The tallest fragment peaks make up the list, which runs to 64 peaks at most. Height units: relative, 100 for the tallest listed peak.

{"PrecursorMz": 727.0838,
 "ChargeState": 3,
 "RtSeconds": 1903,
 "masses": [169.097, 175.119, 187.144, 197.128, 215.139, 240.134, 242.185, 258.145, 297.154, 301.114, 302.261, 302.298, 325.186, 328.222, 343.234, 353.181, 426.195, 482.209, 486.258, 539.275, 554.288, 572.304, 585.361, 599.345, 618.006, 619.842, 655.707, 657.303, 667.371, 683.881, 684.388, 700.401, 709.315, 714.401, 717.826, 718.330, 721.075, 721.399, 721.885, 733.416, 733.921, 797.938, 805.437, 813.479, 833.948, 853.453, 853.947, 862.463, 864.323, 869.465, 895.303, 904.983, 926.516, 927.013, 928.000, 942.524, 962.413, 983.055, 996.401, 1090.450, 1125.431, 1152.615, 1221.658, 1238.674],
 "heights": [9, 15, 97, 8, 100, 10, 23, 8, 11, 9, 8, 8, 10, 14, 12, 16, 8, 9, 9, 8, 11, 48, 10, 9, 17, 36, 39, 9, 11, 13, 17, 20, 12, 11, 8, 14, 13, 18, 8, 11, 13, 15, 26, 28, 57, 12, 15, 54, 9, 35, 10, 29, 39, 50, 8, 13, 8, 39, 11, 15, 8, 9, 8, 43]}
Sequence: TIIKEEVKPAQEIKPAQEK
Certainty: very strong, 99%
Mods: none | Formula: C97H167N25O31 | Error: +1.6 ppm | Intensity explained: 69% | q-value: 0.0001 | From protein: ATP-dependent Clp protease ATP-binding subunit clpA homolog (clpC, D1J7B8) | Order not fixed by the main ion series: T1-I2, P9-Q11, P15-K19
Annotation:
572.304 → y5
700.401 → y6
942.524 → y8
1238.674 → y11
619.842 → y11++
733.416 → y13++
797.938 → y14++
862.463 → y15++
926.516 → y16++
618.006 → y16+++
983.055 → y17++
655.707 → y17+++
215.139 → b2
328.222 → b3
585.361 → b5
714.401 → b6
813.479 → b7
683.881 → b12++
258.145 → y2-H2O
554.288 → y5-H2O
1221.658 → y11-NH3
853.453 → y15-H2O++
853.947 → y15-NH3++
197.128 → b2-H2O
187.144 → a2
721.075 → precursor-H2O+++
721.399 → precursor-NH3+++
169.097 → internal PA
242.185 → internal IK
297.154 → internal PAQ
426.195 → internal PAQE
486.258 → internal KEEV
684.388 → b12++ isotope
733.921 → y13++ isotope
927.013 → y16++ isotope

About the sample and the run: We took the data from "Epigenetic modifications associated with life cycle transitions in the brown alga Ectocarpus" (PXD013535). The sample material stems from Ectocarpus siliculosus. The sample: strain: Ec32; material: histones from isolated nuclei; extract: acid-extracted histones, SDS-PAGE gel band, protease digest. The proteins were cleaved with trypsin. Instrument and fragmentation method: Q Exactive HF-X, HCD.